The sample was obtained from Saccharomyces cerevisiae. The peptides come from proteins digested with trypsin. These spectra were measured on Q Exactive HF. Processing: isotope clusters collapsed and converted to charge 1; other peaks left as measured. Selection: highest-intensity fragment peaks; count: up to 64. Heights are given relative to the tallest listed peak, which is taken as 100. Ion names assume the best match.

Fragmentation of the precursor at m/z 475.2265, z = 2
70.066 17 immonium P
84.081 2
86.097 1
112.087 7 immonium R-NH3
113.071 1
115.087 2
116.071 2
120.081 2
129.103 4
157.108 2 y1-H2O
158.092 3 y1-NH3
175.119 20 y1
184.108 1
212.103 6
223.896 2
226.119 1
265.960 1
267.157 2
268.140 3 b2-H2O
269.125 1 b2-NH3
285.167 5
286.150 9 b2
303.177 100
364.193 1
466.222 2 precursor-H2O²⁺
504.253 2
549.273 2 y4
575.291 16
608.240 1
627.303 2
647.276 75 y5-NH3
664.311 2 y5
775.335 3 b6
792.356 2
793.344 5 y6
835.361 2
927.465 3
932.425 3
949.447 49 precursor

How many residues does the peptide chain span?
The peptide has 7 residues.

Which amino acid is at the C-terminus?
Arginine (R).

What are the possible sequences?
REDYPNR (0.95)